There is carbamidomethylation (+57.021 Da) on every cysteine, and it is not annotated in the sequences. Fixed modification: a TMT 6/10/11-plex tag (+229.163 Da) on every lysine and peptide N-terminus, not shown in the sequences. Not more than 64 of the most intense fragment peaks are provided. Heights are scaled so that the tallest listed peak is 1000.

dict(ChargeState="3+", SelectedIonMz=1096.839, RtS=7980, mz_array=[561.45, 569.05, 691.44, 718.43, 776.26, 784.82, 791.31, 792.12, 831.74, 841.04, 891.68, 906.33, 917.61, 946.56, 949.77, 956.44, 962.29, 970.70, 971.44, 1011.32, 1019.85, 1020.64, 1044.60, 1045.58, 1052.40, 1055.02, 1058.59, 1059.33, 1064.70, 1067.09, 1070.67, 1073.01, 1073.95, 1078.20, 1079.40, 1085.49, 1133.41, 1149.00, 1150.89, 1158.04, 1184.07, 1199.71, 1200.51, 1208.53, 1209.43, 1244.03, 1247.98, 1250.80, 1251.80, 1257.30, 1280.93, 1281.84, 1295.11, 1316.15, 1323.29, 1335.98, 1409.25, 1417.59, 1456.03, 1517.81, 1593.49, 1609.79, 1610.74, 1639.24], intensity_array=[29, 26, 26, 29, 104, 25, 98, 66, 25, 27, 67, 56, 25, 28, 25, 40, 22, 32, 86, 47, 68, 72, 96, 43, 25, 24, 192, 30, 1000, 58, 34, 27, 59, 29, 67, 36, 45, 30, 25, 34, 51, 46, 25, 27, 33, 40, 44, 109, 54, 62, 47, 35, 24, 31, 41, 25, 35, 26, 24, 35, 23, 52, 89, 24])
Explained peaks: y3 +NAK (561.45), y9 (1250.80), y12 +PFD (1609.79), b20++ (1199.71), b21++ +D (1257.30), y23-H3PO4++ (1323.29), b14-H3PO4++ (791.31), b20-H3PO4++ (1150.89), b13++ or y5 (776.26), b17-H3PO4++ or y25-NH3+++ (971.44), b9-H3PO4 or b18-H3PO4++ (1044.60)
Plausible peptides:
* MGQAGS(+79.97)TISNSHAQPFDFPDDSQNAK [possible]
* MGQAGSTIS(+79.97)NSHAQPFDFPDDSQNAK [unlikely]
* MGQAGST(+79.97)ISNSHAQPFDFPDDSQNAK [unlikely]
* MGQAGSTISNS(+79.97)HAQPFDFPDDSQNAK [unlikely]

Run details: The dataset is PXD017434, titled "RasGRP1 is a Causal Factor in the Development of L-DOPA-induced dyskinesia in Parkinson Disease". The sample was obtained from Mus musculus. Conditions of this sample: material: striatum; treatment: L-DOPA; extract: phosphopeptide enrichment (Fe-NTA). The peptides result from digestion with trypsin. These are CID spectra acquired on Orbitrap Fusion. Fragment m/z values are accurate only to about 0.5.